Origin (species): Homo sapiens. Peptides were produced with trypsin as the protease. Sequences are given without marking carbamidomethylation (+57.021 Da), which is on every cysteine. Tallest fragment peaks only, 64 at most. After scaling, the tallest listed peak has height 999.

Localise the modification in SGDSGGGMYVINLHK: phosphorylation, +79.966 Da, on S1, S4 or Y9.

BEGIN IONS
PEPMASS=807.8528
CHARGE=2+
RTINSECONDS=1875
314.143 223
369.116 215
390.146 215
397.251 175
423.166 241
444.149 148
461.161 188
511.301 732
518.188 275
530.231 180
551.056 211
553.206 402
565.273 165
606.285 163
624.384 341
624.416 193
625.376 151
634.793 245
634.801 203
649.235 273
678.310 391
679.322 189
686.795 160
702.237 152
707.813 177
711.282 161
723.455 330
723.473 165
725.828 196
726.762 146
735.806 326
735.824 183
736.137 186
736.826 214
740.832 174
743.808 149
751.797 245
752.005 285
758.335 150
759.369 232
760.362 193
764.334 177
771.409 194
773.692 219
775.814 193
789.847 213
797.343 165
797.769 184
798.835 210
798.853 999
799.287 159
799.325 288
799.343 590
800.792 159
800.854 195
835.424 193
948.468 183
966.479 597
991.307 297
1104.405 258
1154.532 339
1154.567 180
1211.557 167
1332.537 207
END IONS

With the modification on Y9 there is a fit to b7 at 518.188, y7 at 966.479 and y9 at 1154.532; with it on S4 there is not. On the basis of y12^2 at 678.310, y7 at 966.479 and y9 at 1154.532, the site that fits is Y9, not S1. The residue carrying it is Y9: SGDSGGGMY[Phospho]VINLHK.

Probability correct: 0.99
Fragment matches:
397.251 → y3
461.161 → b6
511.301 → y4
518.188 → b7
606.285 → y10^2
624.384 → y5
634.793 → y11^2
649.235 → b8
678.310 → y12^2
723.455 → y6
735.824 → y13^2
764.334 → y14^2
798.853 → precursor-18^2
799.343 → precursor-17^2
966.479 → y7
991.307 → b10
1104.405 → b11
1154.532 → y9
1211.557 → y10